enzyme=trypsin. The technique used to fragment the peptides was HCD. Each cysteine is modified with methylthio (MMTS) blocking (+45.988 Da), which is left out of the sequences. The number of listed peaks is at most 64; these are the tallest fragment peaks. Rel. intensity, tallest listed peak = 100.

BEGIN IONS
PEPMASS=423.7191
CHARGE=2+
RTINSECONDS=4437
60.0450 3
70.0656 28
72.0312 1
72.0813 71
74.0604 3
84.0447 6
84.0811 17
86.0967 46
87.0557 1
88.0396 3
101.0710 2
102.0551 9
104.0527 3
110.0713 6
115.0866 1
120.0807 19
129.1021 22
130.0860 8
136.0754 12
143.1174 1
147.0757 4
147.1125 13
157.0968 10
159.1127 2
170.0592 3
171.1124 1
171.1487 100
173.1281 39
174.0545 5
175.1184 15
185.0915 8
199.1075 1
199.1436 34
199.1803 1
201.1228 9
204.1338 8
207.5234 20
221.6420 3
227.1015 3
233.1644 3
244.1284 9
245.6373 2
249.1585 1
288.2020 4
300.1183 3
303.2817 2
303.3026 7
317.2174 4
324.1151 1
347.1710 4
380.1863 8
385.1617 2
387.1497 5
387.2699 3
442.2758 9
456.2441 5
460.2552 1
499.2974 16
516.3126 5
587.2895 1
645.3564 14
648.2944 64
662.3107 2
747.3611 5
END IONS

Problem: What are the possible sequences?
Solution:
  VVCGPGLR [99%]

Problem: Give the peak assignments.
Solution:
- imm. P, 70.0656
- imm. V, 72.0813
- imm. L/I, 86.0967
- int(GL-CO), 143.1174
- int(GL), 171.1124
- a2, 171.1487
- y1, 175.1184
- b2, 199.1436
- y4^2+, 221.6420
- y2, 288.2020
- b4-H2O, 387.1497
- y4, 442.2758
- y5, 499.2974
- y6, 648.2944
- y7, 747.3611